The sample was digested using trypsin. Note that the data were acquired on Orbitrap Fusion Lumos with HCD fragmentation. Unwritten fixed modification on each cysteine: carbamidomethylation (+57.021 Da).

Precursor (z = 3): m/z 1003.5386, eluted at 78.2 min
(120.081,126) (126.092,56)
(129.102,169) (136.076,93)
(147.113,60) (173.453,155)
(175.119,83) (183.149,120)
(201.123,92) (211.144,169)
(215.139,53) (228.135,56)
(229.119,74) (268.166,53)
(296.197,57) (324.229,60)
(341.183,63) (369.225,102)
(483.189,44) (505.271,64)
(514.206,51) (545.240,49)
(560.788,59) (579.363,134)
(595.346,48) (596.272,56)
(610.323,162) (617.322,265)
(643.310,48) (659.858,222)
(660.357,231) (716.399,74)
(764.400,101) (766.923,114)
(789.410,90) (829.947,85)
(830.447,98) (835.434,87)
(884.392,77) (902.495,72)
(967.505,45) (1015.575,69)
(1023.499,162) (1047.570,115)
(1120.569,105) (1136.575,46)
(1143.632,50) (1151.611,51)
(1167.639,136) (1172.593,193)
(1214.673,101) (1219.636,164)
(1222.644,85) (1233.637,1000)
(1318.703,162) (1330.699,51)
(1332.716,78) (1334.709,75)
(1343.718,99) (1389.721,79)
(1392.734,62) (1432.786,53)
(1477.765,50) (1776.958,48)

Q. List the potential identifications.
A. DYGFLKPGELVVITSGVPLGMAGTTNMIK
ID confidence: 0.90
Also possible: none found

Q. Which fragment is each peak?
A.
m/z 147.113: y1 +K
m/z 764.400: y7
m/z 835.434: y8 +A
m/z 1023.499: y10 +GM
m/z 1136.575: y11 +L
m/z 1233.637: y12 +P
m/z 617.322: y12^2+
m/z 1332.716: y13 +V
m/z 1389.721: y14 +G
m/z 789.410: y16^2+ +TS
m/z 483.189: b4
m/z 596.272: b5 +L
m/z 1120.569: b10
m/z 560.788: b10^2+
m/z 1219.636: b11 +V
m/z 610.323: b11^2+
m/z 1318.703: b12 +V
m/z 659.858: b12^2+
m/z 716.399: b13^2+ +I
m/z 766.923: b14^2+ +T
m/z 1151.611: b23^2+
m/z 129.102: y1-18
m/z 829.947: b16-18^2+
m/z 183.149: int. PL-28
m/z 211.144: int. PL
m/z 215.139: int. IT
m/z 268.166: int. PLG
m/z 341.183: int. SGVP
m/z 595.346: int. PGELVV
m/z 120.081: imm F
m/z 136.076: imm Y
m/z 660.357: b12^2+ iso1
m/z 830.447: b16-18^2+ iso1

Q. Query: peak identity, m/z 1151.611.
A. m/z 1151.611 is assigned as b23^2+, that is, the first 23 residues (DYGFLKPGELVVITSGVPLGMAG), charge 2+.

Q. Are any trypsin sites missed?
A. It has none.

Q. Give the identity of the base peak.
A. What appears at m/z 1233.637 is y12, namely the last 12 residues (PLGMAGTTNMIK), charge 1+.

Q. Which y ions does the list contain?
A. y1, y7, y8, y10, y11, y12, y13, y14 and y16.